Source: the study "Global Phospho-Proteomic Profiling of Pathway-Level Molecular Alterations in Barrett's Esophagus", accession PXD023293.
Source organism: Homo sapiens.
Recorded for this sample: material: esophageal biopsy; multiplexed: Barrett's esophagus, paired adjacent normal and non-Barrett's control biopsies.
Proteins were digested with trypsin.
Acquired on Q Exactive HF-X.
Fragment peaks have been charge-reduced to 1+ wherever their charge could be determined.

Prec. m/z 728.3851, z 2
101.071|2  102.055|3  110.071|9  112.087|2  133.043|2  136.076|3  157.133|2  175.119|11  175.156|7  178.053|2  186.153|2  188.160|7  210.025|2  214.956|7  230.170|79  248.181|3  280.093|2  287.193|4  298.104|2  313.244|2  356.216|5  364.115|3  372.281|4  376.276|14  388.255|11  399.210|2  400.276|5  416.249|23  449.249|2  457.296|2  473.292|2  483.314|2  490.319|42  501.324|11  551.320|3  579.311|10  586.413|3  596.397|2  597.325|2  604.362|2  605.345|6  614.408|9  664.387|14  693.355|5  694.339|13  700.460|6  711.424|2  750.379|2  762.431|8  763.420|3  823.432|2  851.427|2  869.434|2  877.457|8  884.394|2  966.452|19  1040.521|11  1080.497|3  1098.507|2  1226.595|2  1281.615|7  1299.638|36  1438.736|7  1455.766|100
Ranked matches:
#1 (tmt)-WYNGTN(deam)NK(tmt), confident
Mods: a TMT 6/10/11-plex tag on the N-terminus, deamidation on N6 and a TMT 6/10/11-plex tag on K8 | Precursor mass error: -0.2 ppm | Explained intensity: 61% | Cleavages seen: 7 of 7 | Organism: Homo sapiens | Order not shown by the fragments: none
Peaks accounted for:
y1	376.276
y2	490.319
y3	605.345
y5	763.420
y6	877.457
y7	1040.521
b1	416.249
b2	579.311
b3	693.355
b4	750.379
b5	851.427
b6	966.452
b7	1080.497
y2-NH3	473.292
a1	388.255
a2	551.320
a5	823.432
parent	1455.766
Y immonium	136.076
whole tag	230.170